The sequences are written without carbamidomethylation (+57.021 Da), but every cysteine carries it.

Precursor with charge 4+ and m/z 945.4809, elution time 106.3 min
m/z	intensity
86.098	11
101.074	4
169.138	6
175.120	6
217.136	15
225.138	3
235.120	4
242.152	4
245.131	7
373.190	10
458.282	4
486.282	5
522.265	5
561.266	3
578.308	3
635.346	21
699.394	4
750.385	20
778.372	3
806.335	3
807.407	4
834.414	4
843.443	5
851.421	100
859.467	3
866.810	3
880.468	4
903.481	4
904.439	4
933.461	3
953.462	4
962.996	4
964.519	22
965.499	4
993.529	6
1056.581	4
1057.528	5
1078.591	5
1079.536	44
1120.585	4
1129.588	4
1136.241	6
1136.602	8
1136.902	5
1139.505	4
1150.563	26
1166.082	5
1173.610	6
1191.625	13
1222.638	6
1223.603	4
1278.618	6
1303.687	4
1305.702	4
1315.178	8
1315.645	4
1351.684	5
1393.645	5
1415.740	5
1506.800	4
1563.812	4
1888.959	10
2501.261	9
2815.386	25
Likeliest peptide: LMQIGAAGLHASWLNIPHVTQFDQADITDLEAFR
Assignment confidence: high, 90%
Mods: none
Formula: C170H260N46O50S
Calculated monoisotopic mass: 3777.8937 Da
Intensity explained: 66%
Bonds covered: 15 of 33
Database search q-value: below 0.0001
From protein: Acetyltransferase component of pyruvate dehydrogenase complex (aceF, A0A2N1EC81)
Order taken from the database: L1-M2, G5-N15, I16-F22, A32-F33
Annotated peaks:
mz,ion
851.421,y7+
1079.536,y9+
1150.563,y10+
2815.386,b26+
964.519,y8+
635.346,y5+
750.385,y6+
217.136,a2+
86.098,imm(L/I)
373.190,b3+
2501.261,b23+
1315.178,b24++
245.131,b2+
1278.618,y11+
175.120,y1+
1136.241,y31+++
1393.645,y12+
486.282,b4+
522.265,y4+
235.120,PH internal
242.152,QI internal
834.414,b23+++
1129.588,b31+++
1563.812,b15+

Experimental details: Organism: Pseudomonas fluorescens. Protein cleavage by trypsin. Analysis was carried out on TripleTOF 6600.